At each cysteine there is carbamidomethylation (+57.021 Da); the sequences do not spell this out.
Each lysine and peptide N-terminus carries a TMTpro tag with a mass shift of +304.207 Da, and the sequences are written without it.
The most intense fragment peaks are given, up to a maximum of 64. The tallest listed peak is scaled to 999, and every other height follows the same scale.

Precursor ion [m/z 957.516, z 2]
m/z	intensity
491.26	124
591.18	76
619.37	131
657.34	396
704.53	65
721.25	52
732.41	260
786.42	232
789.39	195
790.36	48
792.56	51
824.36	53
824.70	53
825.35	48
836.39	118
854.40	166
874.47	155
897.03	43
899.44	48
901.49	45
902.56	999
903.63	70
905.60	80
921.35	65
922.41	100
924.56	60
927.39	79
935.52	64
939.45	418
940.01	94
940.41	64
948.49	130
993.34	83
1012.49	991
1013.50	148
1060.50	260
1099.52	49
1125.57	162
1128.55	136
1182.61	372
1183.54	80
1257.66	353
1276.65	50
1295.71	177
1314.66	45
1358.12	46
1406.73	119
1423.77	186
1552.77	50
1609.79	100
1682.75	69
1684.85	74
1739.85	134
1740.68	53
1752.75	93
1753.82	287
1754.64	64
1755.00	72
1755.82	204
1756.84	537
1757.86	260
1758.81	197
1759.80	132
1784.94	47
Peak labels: y7 657.34; y8 786.42; y10 1012.49; y11 1125.57; y12 1182.61; y13 1295.71; y14 1423.77; y15 1552.77; b2 491.26; b3 619.37; b4 732.41; b5 789.39; b6 902.56; b8 1128.55; b9 1257.66; b10 1314.66; b15 1739.85; y14-NH3 1406.73; a4 704.53; a6 874.47; parent-H2O^2 948.49; b5 M+1 790.36; b6 M+1 903.63; y10 M+1 1013.50; y12 M+1 1183.54; b15 M+1 1740.68
Rank 1: GEQLGLPEEGPGSIAR
Estimated confidence: very high, 99%
Mods: only the fixed ones | Formula: C76[13C]7H137N21[15N]2O28 | Calculated mass: 1913.0179 Da | Cleavages seen: 10 of 15 | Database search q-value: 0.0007 | Protein match: Putative MEMBRANE PROTEIN (KY5_2185c, A0A291Q6T6) | Position in protein: 29-44 | Organism: Streptomyces formicae | Precursor neutral mass: 1913.017 Da

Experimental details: Source species: Streptomyces formicae. Recorded for this sample: material: whole-cell biomass; medium: SFM agar; time: 5 days growth. The proteins had been digested by trypsin. Precursors were fragmented using CID; instrument: Orbitrap Eclipse. MS2 resolution: low (0.5 m/z tolerance).